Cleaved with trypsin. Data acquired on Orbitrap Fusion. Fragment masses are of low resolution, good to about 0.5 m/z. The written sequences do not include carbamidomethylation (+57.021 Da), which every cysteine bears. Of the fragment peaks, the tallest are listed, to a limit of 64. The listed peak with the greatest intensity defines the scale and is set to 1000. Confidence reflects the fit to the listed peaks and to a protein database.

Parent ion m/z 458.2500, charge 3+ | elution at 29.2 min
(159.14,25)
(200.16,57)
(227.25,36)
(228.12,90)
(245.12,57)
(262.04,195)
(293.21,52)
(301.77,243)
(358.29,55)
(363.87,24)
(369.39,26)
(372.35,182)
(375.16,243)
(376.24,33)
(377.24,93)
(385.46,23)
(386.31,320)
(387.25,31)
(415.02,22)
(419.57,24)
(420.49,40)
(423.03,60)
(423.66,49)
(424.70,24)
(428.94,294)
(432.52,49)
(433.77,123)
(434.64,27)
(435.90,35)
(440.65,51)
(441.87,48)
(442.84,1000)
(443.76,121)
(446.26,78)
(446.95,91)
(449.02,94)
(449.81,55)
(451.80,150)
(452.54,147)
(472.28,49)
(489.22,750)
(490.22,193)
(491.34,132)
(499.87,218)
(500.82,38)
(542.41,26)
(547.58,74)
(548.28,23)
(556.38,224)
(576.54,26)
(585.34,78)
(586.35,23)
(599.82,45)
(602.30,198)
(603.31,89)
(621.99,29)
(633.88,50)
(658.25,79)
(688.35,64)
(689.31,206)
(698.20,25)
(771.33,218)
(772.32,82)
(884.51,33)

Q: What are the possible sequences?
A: WRGEEILNLSR (99%)

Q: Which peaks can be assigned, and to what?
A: y_2 262.04; y_5^2 301.77; y_3 375.16; y_3+i 376.24; b_6-H2O^2 377.24; b_6^2 386.31; b_7-H2O^2 433.77; b_7^2 442.84; p-H2O^3 452.54; y_4 489.22; y_4+i 490.22; b_8^2 499.87; b_9^2 556.38; b_10^2 599.82; y_5 602.30; y_5+i 603.31; b_5 658.25; b_6 771.33; b_6+i 772.32; b_7 884.51

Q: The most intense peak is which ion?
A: The peak at m/z 442.84 comes from b_7^2, that is, the first 7 residues (WRGEEIL), charge 2+.

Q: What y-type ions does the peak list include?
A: y2, y3, y4 and y5.